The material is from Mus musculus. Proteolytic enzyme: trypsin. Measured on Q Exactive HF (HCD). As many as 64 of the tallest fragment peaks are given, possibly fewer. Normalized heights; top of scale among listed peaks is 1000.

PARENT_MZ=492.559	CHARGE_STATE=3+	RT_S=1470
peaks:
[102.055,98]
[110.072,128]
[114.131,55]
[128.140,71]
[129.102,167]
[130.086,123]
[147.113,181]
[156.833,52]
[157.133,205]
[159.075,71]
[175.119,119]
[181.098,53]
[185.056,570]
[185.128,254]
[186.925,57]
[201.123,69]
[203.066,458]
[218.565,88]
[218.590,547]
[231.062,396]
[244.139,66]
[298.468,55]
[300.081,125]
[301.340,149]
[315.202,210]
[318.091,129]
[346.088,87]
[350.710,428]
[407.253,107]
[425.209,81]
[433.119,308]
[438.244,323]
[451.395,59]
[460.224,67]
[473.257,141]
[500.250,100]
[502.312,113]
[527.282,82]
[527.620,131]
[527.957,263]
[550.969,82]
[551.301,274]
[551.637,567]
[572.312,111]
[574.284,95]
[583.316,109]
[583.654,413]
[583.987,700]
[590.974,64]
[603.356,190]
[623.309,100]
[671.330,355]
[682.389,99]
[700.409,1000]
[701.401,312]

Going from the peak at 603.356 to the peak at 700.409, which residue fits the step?
The gap is 97.053, which matches proline (P), residue mass 97.053.

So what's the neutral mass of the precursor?
The value is 1474.655 Da, the product of (m/z − 1.00728) and 3.

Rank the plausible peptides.
1. DDDDSDIPTAQRK (prob. 0.99)

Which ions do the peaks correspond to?
y1-H2O (129.102), y1-NH3 (130.086), y1 (147.113), a2 (203.066), b2 (231.062), a3 (318.091), b3 (346.088), y6^2+ (350.710), y7^2+ (407.253), int(DDDS) (433.119), y4 (502.312), y5 (603.356), y11^2+ (623.309), y6 (700.409)

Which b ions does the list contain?
b2 and b3.

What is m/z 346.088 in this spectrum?
Peak m/z 346.088 -> b3: the first 3 residues (DDD), charge 1+.

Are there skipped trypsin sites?
Cleavage did not occur after R12; the total is 1.

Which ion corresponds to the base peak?
The peak at m/z 700.409 belongs to y6, i.e. the last 6 residues (PTAQRK), charge 1+.